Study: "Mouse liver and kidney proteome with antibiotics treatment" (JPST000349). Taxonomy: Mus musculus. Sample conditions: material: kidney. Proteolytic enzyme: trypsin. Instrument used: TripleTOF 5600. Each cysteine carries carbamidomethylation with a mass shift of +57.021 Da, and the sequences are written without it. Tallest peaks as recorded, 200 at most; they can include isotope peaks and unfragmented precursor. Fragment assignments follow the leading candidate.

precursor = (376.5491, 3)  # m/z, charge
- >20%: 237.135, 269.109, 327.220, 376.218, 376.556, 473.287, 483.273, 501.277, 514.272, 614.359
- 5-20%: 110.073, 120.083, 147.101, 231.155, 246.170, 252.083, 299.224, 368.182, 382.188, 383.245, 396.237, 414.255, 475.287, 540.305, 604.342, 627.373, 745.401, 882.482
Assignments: {"110.073": "imm(H)", "237.135": "int(HV)", "299.224": "a3", "327.220": "b3", "382.188": "int(IMH)", "383.245": "y3", "396.237": "b4-18", "483.273": "b5-18", "501.277": "b5", "514.272": "y4", "614.359": "b6", "627.373": "y5", "745.401": "b7"}
Candidates:
  RGISSIMHVK (prob. 0.90)
Molecular formula: C48H86N16O13S; Calculated mass: 1126.6281 Da; Intensity explained: 50%; Observed mass: 1126.625 Da